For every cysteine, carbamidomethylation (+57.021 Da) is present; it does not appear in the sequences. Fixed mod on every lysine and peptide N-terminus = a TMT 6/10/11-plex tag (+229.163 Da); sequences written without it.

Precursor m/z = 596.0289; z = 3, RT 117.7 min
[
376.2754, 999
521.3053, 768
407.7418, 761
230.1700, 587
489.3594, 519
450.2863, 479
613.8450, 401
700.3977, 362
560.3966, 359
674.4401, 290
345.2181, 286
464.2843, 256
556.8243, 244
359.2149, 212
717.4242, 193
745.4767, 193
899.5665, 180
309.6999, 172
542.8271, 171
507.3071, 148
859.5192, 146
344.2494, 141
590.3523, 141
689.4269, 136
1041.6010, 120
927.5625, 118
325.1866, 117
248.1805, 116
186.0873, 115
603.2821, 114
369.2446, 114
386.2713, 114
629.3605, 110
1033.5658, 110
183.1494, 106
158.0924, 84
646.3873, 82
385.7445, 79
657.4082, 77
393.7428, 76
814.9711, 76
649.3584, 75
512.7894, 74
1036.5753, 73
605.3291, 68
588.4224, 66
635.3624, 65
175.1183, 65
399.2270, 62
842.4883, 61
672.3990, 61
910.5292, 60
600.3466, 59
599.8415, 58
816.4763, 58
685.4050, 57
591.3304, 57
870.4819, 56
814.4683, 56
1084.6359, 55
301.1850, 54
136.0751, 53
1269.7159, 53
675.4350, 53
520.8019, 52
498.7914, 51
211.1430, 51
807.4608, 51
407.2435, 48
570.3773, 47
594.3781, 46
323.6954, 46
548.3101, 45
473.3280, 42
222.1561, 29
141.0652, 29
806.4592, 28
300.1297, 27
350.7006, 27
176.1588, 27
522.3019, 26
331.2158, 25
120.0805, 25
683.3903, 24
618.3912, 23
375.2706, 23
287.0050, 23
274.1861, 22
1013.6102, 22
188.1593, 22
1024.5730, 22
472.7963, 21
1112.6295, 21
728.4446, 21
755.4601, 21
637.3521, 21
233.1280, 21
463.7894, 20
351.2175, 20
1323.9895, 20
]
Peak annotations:
- y1 +K, 376.28
- y2 +I, 489.36
- y3 +A, 560.40
- y4 +N, 674.44
- y5 +A, 745.48
- y6 +N, 859.52
- b1 +R, 386.27
- b3 +PY, 646.39
- b3^2+, 323.70
- b4 +A, 717.42
- b4^2+, 359.21
- b5^2+ +P, 407.74
- b6 +I, 927.56
- b6^2+, 464.28
- b7 +N, 1041.60
- b7^2+, 521.31
- b8^2+ +A, 556.82
- b9^2+ +N, 613.85
- b10^2+ +A, 649.36
- y4-NH3, 657.41
- y5-NH3, 728.44
- y6-NH3, 842.49
- b3-NH3, 629.36
- b4-NH3, 700.40
- b4-NH3^2+, 350.70
- b5-NH3^2+, 399.23
- b6-NH3, 910.53
- b7-NH3, 1024.57
- b7-NH3^2+, 512.79
- b8-NH3^2+, 548.31
- b9-NH3^2+, 605.33
- a3, 618.39
- a4, 689.43
- a6, 899.57
- a7, 1013.61
- precursor-NH3^3+, 590.35
- internal NA-CO, 158.09
- internal PI-CO, 183.15
- internal NA, 186.09
- internal PI, 211.14
- internal NAN, 300.13
- internal PIN, 325.19
- imm(Y), 136.08
- tag ion, 230.17
Ranking:
1. RPYAPINANAIK, 99%
Elemental formula: C76[13C]8H138N20[15N]2O20
Monoisotopic mass: 1785.0667 Da
Precursor mass error: -1.0 ppm
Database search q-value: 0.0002
Source protein: Metastasis-associated protein MTA2 (MTA2, O94776)
Precursor neutral mass: 1785.065 Da
Order not fixed by the main ion series: P2-Y3

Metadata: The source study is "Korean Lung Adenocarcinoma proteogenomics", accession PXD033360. The material is from Homo sapiens. Proteins were cut into peptides with trypsin. Instrument: Q Exactive (fragmentation by HCD).